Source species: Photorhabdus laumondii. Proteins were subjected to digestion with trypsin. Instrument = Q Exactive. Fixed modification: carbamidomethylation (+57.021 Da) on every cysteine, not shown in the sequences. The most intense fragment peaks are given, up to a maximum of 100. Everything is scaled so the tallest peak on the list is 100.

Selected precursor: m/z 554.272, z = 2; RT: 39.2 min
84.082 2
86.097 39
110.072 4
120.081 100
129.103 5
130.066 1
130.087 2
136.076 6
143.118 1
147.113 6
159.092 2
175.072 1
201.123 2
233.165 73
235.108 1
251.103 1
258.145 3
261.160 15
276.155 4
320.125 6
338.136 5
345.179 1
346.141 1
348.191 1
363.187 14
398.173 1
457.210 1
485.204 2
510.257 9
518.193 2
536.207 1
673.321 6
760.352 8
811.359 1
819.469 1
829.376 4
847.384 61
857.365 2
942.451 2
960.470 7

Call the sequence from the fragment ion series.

The precursor is at m/z 554.272, its charge is 2+, and its neutral mass is 1106.529 Da.

y ions in order from the C-terminus, measured from water plus a proton (19.018):
y1 147.113: +128.095 = K
y2 276.155: +129.042 = E
y3 363.187: +87.032 = S
y4 510.257: +147.070 = F
y5 673.321: +163.064 = Y
y6 760.352: +87.031 = S
y7 847.384: +87.032 = S
y8 960.470: +113.086 = L/I
Remaining mass between the last y ion and MH+: 147.07 = F

The b series goes from the N-terminus, and its starting value is a proton (1.007):
b2 261.160: +260.153 = a gap (could be F + L/I, in either order)
b3 348.191: +87.031 = S

So the match is FLSSYFSEK, and its mass works out to 1106.528 Da. These steps cannot tell L from I.

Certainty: near certain
Matched peaks:
mz,ion
147.113,y1
276.155,y2
363.187,y3
510.257,y4
673.321,y5
760.352,y6
847.384,y7
960.470,y8
261.160,b2
348.191,b3
129.103,y1-H2O
130.087,y1-NH3
258.145,y2-H2O
345.179,y3-H2O
829.376,y7-H2O
942.451,y8-H2O
233.165,a2
175.072,SS internal
201.123,LS internal
235.108,FS internal
251.103,SY internal
320.125,SSY-H2O internal
338.136,SSY internal
398.173,SYF internal
485.204,SSYF internal
84.082,K-NH3 immonium
86.097,L/I immonium
120.081,F immonium
136.076,Y immonium